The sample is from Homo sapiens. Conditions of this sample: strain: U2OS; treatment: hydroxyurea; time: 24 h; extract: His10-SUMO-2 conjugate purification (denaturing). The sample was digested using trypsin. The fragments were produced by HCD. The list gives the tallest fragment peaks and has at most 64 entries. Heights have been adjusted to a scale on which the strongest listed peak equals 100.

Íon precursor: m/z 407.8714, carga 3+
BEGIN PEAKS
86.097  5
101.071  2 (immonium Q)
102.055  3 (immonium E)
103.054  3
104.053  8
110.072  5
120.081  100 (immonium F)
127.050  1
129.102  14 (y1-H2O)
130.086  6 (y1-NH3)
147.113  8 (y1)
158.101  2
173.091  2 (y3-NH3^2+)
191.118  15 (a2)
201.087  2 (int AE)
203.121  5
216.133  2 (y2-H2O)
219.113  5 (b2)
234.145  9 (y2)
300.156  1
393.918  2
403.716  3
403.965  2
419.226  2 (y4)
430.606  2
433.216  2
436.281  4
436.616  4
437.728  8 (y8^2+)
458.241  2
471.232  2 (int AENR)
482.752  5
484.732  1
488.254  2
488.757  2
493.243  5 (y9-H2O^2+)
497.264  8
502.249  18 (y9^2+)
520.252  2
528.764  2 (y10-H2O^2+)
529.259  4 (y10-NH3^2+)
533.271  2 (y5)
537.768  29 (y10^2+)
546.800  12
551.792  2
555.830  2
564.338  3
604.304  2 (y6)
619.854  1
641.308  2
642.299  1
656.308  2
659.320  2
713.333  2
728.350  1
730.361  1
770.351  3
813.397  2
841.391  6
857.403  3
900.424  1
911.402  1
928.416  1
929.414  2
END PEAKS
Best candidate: FAENRANGQSK
Assignment confidence: 0.99
Mods: none | Calculated mass: 1220.5898 Da | Intensity explained: 66% | Protein: Cleavage and polyadenylation specificity factor subunit 7 (CPSF7, Q8N684) | Taxon: Homo sapiens | Precursor neutral mass: 1220.592 Da | Residues whose order the peaks leave open: N4-R5, G8-Q9